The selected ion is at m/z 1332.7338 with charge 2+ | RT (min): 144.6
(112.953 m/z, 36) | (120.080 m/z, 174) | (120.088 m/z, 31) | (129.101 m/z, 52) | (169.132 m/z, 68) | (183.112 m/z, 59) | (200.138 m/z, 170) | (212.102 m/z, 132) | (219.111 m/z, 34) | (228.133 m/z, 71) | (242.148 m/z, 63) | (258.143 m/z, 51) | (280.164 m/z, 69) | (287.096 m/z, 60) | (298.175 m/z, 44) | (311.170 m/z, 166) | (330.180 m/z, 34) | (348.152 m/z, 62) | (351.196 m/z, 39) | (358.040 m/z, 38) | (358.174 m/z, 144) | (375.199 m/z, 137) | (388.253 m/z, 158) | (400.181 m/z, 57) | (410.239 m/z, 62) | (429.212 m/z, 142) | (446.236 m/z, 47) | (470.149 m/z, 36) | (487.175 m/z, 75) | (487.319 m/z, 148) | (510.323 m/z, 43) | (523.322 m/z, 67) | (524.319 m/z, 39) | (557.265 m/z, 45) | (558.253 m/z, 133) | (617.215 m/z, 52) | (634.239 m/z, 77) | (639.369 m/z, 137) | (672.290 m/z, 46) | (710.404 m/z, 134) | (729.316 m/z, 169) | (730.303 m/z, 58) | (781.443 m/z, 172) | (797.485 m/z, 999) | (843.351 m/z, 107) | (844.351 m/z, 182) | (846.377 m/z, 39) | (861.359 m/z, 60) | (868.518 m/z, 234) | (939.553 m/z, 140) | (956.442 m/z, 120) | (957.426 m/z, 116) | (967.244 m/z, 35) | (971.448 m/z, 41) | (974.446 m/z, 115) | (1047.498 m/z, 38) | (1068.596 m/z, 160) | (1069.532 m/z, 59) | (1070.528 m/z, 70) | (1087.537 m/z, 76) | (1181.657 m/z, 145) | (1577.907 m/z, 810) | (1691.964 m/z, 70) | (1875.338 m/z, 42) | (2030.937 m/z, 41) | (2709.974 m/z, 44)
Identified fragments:
- immonium F, 120.080
- y(1)-H2O, 129.101
- a(2), 200.138
- int. PN, 212.102
- int. FA, 219.111
- b(2), 228.133
- int. LQ, 242.148
- y(2)-NH3, 258.143
- int. PVT-H2O, 280.164
- int. NGD, 287.096
- int. PVT, 298.175
- int. PNV, 311.170
- int. FAE, 348.152
- b(3)-NH3, 358.174
- b(3), 375.199
- y(3), 388.253
- int. NGDL, 400.181
- int. PNVV, 410.239
- b(4)-NH3, 429.212
- b(4), 446.236
- y(4), 487.319
- int. PVTVI, 510.323
- int. PNVVL, 523.322
- b(5)-H2O, 557.265
- b(5)-NH3, 558.253
- int. PVTVIE, 639.369
- b(6)-NH3, 672.290
- b(7)-NH3, 729.316
- y(7), 797.485
- b(8)-H2O, 843.351
- b(8)-NH3, 844.351
- b(8), 861.359
- y(8), 868.518
- y(9), 939.553
- b(9)-H2O, 956.442
- b(9)-NH3, 957.426
- b(9), 974.446
- y(10), 1068.596
- b(10)-H2O, 1069.532
- b(10)-H2O 13C, 1070.528
- b(10), 1087.537
- y(15), 1577.907
Proposed sequence: QVFAENGDLIPVTVIEAAPNVVLQK
Chance of being right: 0.99
PTMs: none
Formula: C121H198N30O37
Theoretical neutral mass: 2663.4534 Da
Error: -0.1 ppm
Matched intensity: 80%
Cleavages seen: 12 of 24
Order taken from the database: Q1-V2, E5-D8, P11-I15, P19-V21, L23-K25

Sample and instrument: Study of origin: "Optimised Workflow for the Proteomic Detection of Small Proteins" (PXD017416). The sample was prepared from Bacillus subtilis subsp. subtilis str. 168. Conditions of this sample: strain: 168 trp+; material: cells (intracellular proteins); extract: Lys-C digest; method: Q Exactive, HCD. Fragmentation method: HCD.